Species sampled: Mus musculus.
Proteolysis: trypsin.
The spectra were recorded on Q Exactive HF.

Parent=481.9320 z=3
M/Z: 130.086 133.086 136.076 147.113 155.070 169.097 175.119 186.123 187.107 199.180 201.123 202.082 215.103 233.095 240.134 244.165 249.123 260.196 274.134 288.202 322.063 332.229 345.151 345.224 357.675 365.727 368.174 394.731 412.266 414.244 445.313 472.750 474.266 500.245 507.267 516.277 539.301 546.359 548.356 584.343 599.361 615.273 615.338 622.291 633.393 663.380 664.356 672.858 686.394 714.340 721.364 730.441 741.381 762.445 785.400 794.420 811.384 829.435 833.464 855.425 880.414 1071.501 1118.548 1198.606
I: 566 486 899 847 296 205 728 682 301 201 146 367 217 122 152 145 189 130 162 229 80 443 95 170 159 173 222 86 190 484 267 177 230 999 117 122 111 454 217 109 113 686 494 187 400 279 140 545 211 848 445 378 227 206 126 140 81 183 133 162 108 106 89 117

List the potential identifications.
VDVREDPSTLGKK [99%]

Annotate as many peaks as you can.
500.245 → b9(2+)
714.340 → b6
147.113 → y1
186.123 → int GK
130.086 → y1-17
672.858 → y12(2+)
615.338 → y11(2+)
546.359 → y5
332.229 → y3
633.393 → y6
730.441 → y7
187.107 → a2
445.313 → y4
215.103 → b2
365.727 → y7(2+)
357.675 → b6(2+)
584.343 → int PSTLGK
880.414 → b8-18
811.384 → b7

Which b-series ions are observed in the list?
b2, b6, b7 and b9.